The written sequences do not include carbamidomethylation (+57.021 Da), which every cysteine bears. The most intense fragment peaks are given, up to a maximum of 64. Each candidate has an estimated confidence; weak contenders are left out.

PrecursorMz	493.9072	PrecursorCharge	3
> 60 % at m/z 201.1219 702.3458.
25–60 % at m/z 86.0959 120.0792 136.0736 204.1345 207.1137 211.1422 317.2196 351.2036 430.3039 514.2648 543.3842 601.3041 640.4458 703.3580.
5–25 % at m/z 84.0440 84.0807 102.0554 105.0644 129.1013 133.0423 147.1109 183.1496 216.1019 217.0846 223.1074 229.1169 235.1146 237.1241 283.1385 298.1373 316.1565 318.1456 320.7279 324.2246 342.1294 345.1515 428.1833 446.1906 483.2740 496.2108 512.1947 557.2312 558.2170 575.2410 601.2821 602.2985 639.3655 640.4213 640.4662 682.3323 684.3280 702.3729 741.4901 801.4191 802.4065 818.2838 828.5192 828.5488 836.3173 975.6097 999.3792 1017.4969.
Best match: DLSFSEVTSYGFK
Match probability: 0.98
PTMs: none | Monoisotopic mass: 1478.6929 Da | Precursor mass error: +4.6 ppm | Matched intensity: 40% | From protein: Collagen alpha-1(XII) chain (COL12A1, Q99715) | Stretches of unproven order: D1-L2, S5-E6, G11-F12
Assigned peaks: a(2) = 201.1219, y(6) = 702.3458, imm F = 120.0792, imm Y = 136.0736, y(5) = 601.3041, imm L/I = 86.0959, y(3) = 351.2036, y(4) = 514.2648, y(9) = 1017.4969, y(7) = 801.4191, b(3) = 316.1565, b(2) = 229.1169, y(1) = 147.1109, b(3)-H2O = 298.1373, y(1)-H2O = 129.1013, imm K-NH3 = 84.0807, imm E = 102.0554, y(6)-H2O = 684.3280, imm E-H2O = 84.0440

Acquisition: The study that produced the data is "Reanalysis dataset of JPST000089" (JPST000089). This one is from Homo sapiens. Recorded for this sample: strain: TIG-120; material: dermal fibroblast cells. Digestion protease: trypsin. Mass spectrometer used: TripleTOF 5600.